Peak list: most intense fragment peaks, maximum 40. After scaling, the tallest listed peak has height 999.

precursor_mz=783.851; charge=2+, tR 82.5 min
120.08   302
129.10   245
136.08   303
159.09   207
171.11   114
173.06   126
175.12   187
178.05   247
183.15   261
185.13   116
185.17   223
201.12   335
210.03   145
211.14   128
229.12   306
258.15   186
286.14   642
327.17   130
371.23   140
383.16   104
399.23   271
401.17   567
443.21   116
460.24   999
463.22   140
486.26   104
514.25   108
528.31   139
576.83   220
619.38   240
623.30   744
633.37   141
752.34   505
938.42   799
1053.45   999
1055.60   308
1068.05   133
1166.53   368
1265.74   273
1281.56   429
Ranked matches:
1) DGLDLDWEYPGMR - 99%
Theoretical neutral mass: 1565.6820 Da
Matched intensity: 71%
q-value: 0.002
Neutral mass: 1565.687 Da
Cleavage: one end was not made by the enzyme
Peaks accounted for: y(1) at 175.12 | y(4) at 460.24 | y(5) at 623.30 | y(6) at 752.34 | y(7) at 938.42 | y(8) at 1053.45 | y(9) at 1166.53 | y(10) at 1281.56 | b(2) at 173.06 | b(3) at 286.14 | b(4) at 401.17 | b(5) at 514.25 | y(4)-NH3 at 443.21 | b(4)-H2O at 383.16 | a(3) at 258.15 | a(5) at 486.26 | int(GL) at 171.11 | int(LD-CO) at 201.12 | int(LD) at 229.12 | int(GLDL) at 399.23 | immonium Y at 136.08 | immonium W at 159.09

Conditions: Proteolysis was carried out with trypsin. How were the spectra acquired? On Q Exactive, using HCD.